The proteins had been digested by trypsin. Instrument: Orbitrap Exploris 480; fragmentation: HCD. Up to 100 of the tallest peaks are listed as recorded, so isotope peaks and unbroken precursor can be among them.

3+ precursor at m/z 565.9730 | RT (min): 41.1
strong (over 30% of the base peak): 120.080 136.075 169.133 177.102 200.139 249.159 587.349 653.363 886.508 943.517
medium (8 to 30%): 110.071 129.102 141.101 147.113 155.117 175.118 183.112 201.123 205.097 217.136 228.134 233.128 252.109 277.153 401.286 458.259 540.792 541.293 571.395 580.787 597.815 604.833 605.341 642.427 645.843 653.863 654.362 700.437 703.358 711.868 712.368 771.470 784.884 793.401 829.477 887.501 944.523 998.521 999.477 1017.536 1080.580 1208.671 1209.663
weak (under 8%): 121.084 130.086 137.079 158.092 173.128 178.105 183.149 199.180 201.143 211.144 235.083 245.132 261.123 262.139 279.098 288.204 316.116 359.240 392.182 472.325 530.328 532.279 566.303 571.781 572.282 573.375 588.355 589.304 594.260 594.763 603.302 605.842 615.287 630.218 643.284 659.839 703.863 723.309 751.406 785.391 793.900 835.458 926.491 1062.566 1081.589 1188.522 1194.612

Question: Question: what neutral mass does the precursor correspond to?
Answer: 1694.897 Da, found by subtracting 1.00728 from the m/z and multiplying the difference by 3.

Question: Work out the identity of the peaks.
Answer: 147.113 y1 +K, 573.375 y5, 835.458 y7 +FD, 998.521 y8 +Y, 1208.671 y10 +PL, 604.833 y10++, 653.363 y11++ +P, 228.134 b2 +NI, 129.102 y1-H2O, 130.086 y1-NH3, 200.139 a2, 120.080 immonium F, 136.075 immonium Y, 121.084 immonium F isotope, 137.079 immonium Y isotope, 201.143 a2 isotope, 653.863 y11++ isotope, 654.362 y11++ 2nd isotope

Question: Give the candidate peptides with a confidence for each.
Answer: NIYPPLYFDKANLK
Match probability: 99%
Probably co-isolated: LMDEAVLALR (2+, m/z 565.81): 175.118 y1, 245.132 b2, 288.204 y2, 359.240 y3, 472.325 y4, 571.395 y5, 642.427 y6, 771.470 y7, 1017.536 y9